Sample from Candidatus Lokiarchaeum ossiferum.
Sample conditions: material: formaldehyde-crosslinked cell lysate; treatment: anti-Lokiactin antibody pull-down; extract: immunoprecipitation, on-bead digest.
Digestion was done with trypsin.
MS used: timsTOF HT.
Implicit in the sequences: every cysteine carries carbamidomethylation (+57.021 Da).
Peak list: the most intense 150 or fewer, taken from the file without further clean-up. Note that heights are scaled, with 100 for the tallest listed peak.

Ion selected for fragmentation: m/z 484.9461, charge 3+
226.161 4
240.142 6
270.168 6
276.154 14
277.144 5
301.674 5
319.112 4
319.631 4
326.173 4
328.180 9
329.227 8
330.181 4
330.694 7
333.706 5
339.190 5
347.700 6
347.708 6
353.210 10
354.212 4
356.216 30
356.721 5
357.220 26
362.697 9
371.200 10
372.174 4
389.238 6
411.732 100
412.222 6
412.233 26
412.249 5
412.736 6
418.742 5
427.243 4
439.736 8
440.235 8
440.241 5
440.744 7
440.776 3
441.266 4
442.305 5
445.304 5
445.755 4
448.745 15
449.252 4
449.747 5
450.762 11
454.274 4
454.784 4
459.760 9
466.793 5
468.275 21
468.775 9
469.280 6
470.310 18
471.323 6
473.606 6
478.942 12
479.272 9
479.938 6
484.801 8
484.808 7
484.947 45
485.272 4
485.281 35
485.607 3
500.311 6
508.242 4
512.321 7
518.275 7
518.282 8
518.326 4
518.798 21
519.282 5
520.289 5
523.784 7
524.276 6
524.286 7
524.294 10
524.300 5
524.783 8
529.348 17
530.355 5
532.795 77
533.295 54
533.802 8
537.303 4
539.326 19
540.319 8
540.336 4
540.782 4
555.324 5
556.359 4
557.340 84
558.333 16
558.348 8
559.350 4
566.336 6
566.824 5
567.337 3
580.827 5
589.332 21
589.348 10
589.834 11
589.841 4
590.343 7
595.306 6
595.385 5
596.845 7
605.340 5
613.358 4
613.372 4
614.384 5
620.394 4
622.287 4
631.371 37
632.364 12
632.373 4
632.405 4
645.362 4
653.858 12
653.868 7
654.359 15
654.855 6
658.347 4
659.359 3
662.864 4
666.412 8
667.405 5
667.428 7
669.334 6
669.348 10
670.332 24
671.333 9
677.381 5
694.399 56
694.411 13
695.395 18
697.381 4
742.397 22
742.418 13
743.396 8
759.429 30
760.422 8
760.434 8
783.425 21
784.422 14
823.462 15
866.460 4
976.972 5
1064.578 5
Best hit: RSLLSHQLELEK
ID confidence: 0.99
PTMs: none
Calculated mass: 1451.8096 Da
Precursor error: +4.7 ppm
Intensity explained: 55%
Measured neutral mass: 1451.816 Da
Residues whose order the peaks leave open: R1-S2
What each peak is:
m/z 276.154: y_2
m/z 389.238: y_3
m/z 518.282: y_4
m/z 631.371: y_5
m/z 759.429: y_6
m/z 448.745: y_7 2+
m/z 605.340: y_10 2+
m/z 470.310: b_4
m/z 557.340: b_5
m/z 694.399: b_6
m/z 347.700: b_6 2+
m/z 411.732: b_7 2+
m/z 468.275: b_8 2+
m/z 1064.578: b_9
m/z 532.795: b_9 2+
m/z 589.332: b_10 2+
m/z 653.858: b_11 2+
m/z 613.358: y_5-H2O
m/z 742.397: y_6-NH3
m/z 439.736: y_7-H2O 2+
m/z 539.326: b_5-H2O
m/z 540.319: b_5-NH3
m/z 270.168: b_5-H2O 2+
m/z 677.381: b_6-NH3
m/z 339.190: b_6-NH3 2+
m/z 459.760: b_8-NH3 2+
m/z 523.784: b_9-H2O 2+
m/z 524.286: b_9-NH3 2+
m/z 580.827: b_10-NH3 2+
m/z 329.227: a_3
m/z 529.348: a_5
m/z 478.942: precursor-H2O 3+
m/z 356.216: int(LEL)
m/z 372.174: int(ELE)
m/z 412.233: b_7 2+ isotope
m/z 412.736: b_7 2+ 2nd isotope
m/z 440.235: y_7-H2O 2+ isotope
m/z 440.241: y_7-H2O 2+ isotope
m/z 468.775: b_8 2+ isotope
m/z 469.280: b_8 2+ 2nd isotope
m/z 479.272: precursor-H2O 3+ isotope
m/z 519.282: y_4 isotope
m/z 524.783: b_9-NH3 2+ isotope
m/z 530.355: a_5 isotope
m/z 533.295: b_9 2+ isotope
m/z 558.348: b_5 isotope
m/z 559.350: b_5 2nd isotope
m/z 589.834: b_10 2+ isotope
m/z 632.373: y_5 isotope
m/z 654.359: b_11 2+ isotope
m/z 654.855: b_11 2+ 2nd isotope
m/z 743.396: y_6-NH3 isotope
m/z 760.434: y_6 isotope